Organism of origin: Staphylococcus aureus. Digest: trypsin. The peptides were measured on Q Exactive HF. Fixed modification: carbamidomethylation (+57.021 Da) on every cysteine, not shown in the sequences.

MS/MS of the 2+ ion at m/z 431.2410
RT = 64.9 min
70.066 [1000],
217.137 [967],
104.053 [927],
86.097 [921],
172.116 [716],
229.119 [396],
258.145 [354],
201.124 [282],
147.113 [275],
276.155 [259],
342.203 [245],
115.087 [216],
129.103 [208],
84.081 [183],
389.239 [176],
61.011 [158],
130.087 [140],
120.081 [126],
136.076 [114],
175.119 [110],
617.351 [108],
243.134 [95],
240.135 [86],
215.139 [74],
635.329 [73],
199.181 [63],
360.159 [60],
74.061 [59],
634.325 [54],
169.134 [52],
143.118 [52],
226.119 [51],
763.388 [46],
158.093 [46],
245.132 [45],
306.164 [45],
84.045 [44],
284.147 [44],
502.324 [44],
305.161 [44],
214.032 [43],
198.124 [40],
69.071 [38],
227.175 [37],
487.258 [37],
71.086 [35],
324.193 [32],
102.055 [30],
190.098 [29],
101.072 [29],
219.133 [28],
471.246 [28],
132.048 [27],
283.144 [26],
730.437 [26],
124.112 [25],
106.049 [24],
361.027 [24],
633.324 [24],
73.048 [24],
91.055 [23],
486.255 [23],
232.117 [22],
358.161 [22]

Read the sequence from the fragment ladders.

The neutral mass is 860.467 Da for the 2+ precursor at m/z 431.2410.

Here is the y series, read from the C-terminus and starting from water plus a proton (19.018):
y1 147.113: +128.095 = K
y2 276.155: +129.042 = E
y3 389.239: +113.084 = L/I
y4 502.324: +113.085 = L/I
y5 617.351: +115.027 = D
y6 730.437: +113.086 = L/I
From the final y ion to the whole peptide (MH+): 131.04 = M

b ions in order from the N-terminus, measured from a proton (1.007):
b2 245.132: +244.125 = a mass that would fit F + P, or L/I + M
b3 360.159: +115.027 = D

Matched peptide: MIDIIEK. Calculated mass: 860.468 Da. Caveat: nothing in these steps tells L from I.

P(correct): 99%
Peak identities: y1 147.113; y2 276.155; y3 389.239; y4 502.324; y5 617.351; y6 730.437; b2 245.132; b3 360.159; y1-18 129.103; y1-17 130.087; y2-18 258.145; a2 217.137; internal II-28 199.181; internal ID-28 201.124; internal IE-28 215.139; internal II 227.175; internal ID 229.119; internal IE 243.134; internal IDI 342.203; internal DIIE 471.246; imm. E-18 84.045; imm. K-17 84.081; imm. L/I 86.097; imm. E 102.055; imm. M 104.053